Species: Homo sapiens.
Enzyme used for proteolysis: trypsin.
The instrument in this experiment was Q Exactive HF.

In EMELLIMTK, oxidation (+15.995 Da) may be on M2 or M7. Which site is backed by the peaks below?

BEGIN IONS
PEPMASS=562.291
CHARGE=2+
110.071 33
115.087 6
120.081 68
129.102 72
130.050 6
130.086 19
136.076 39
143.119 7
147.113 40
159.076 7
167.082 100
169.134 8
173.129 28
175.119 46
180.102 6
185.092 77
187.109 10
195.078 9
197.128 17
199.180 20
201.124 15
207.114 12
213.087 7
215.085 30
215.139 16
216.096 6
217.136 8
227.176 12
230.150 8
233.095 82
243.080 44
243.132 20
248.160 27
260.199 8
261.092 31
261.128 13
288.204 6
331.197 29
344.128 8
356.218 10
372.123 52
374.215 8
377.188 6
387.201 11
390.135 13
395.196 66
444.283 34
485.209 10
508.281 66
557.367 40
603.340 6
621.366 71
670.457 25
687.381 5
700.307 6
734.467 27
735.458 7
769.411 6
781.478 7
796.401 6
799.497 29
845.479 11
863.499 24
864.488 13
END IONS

The ion evidence from y3 at 395.196, y4 at 508.281 and y5 at 621.366 matches a modified M7 and not a modification on M2. The modification is on M7: EMELLIM[Oxidation]TK.

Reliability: very high
Labelled peaks:
y1-H2O 129.102
y1-NH3 130.086
y1 147.113
y2-H2O 230.150
a2 233.095
b2-H2O 243.080
y2 248.160
b2 261.092
y3-CH4SO 331.197
int ELL 356.218
b3-H2O 372.123
y3-H2O 377.188
b3 390.135
y3 395.196
y4-CH4SO 444.283
b4-H2O 485.209
y4 508.281
y5-CH4SO 557.367
y5 621.366
y7-CH4SO 799.497
y7-H2O 845.479
y7 863.499